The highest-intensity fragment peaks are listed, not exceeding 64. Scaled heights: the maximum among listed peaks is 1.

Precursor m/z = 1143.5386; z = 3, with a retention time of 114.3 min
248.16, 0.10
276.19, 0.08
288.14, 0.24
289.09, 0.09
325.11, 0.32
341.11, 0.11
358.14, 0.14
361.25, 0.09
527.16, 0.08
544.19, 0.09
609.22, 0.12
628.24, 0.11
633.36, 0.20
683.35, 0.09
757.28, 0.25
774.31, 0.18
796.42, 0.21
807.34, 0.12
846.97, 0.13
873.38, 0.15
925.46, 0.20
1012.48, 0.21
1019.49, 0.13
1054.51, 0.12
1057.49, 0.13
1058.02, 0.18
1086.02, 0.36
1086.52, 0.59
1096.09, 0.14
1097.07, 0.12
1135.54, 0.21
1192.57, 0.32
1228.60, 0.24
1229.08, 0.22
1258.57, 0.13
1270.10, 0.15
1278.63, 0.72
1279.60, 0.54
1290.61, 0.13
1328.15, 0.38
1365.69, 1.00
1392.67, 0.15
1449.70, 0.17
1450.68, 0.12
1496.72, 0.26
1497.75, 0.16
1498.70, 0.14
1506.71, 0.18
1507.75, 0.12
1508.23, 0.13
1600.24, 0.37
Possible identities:
* MVGENNEVTANVGGGSSSNKMPTLEEYGTNLTK, probability 0.99
Monoisotopic mass: 3427.5872 Da | Share of listed intensity explained: 62% | Cleavages seen: 18 of 32 | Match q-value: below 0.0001 | Species: Arabidopsis thaliana | Order not fixed by the main ion series: M1-G3, T9-A10, G14-K20, P22-L24, G28-N30, T32-K33
Interpreted peaks:
248.16, 0.10 y2
276.19, 0.08 ?
288.14, 0.24 b3
289.09, 0.09 ?
325.11, 0.32 ?
341.11, 0.11 ?
358.14, 0.14 internal-ENN
361.25, 0.09 y3
527.16, 0.08 ?
544.19, 0.09 ?
609.22, 0.12 ?
628.24, 0.11 b6-NH3
633.36, 0.20 y6
683.35, 0.09 y12++
757.28, 0.25 b7-NH3
774.31, 0.18 b7
796.42, 0.21 y7
807.34, 0.12 ?
846.97, 0.13 ?
873.38, 0.15 b8
925.46, 0.20 y8
1012.48, 0.21 ?
1019.49, 0.13 ?
1054.51, 0.12 y9
1057.49, 0.13 y20++
1058.02, 0.18 ?
1086.02, 0.36 y21++
1086.52, 0.59 y21++ isotope
1096.09, 0.14 ?
1097.07, 0.12 ?
1135.54, 0.21 y22++
1192.57, 0.32 y23++
1228.60, 0.24 ?
1229.08, 0.22 ?
1258.57, 0.13 b12
1270.10, 0.15 y25-NH3++
1278.63, 0.72 y25++
1279.60, 0.54 ?
1290.61, 0.13 ?
1328.15, 0.38 y26++
1365.69, 1.00 y12
1392.67, 0.15 y27++
1449.70, 0.17 y28++
1450.68, 0.12 ?
1496.72, 0.26 y13
1497.75, 0.16 ?
1498.70, 0.14 ?
1506.71, 0.18 y29++
1507.75, 0.12 ?
1508.23, 0.13 ?
1600.24, 0.37 ?

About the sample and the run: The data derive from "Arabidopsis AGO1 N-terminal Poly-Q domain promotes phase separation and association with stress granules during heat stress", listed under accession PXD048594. The sample was sourced from Arabidopsis thaliana. Sample conditions: material: seedlings, GFP immunoprecipitate. Cleaved with trypsin. Data acquired on Q Exactive Plus.